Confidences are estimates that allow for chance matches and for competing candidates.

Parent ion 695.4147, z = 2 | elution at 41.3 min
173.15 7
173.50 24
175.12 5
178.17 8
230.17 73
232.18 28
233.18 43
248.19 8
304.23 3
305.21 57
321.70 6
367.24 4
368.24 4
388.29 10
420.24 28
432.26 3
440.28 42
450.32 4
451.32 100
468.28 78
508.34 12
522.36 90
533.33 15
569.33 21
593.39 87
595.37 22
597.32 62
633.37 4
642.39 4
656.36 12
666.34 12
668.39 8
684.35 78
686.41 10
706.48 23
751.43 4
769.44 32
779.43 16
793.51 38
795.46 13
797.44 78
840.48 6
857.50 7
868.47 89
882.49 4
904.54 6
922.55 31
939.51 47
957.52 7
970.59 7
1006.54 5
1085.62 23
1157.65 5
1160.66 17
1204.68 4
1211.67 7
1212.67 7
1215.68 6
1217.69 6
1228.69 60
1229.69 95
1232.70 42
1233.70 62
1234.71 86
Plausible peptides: {"(tmtpro)-DLYVSGK(tmtpro)": "very likely, 85%"}
Share of listed intensity explained: 19%
Bonds covered: 5 of 6
Measured neutral mass: 1388.815 Da
Fragment matches: 305.21: tag ion; 420.24: b1; 451.32: y1; 508.34: y2; 533.33: b2; 595.37: y3; 668.39: a3; 686.41: prec-H2O(2+); 795.46: b4; 840.48: y5-NH3; 857.50: y5; 882.49: b5; 939.51: b6; 970.59: y6

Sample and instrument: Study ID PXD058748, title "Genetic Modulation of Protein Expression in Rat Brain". Sample from Rattus norvegicus. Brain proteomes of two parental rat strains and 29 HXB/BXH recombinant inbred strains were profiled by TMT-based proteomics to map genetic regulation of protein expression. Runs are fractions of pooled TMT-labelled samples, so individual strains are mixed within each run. Peptides were produced with trypsin as the protease. Data were collected with HCD fragmentation on Orbitrap Fusion.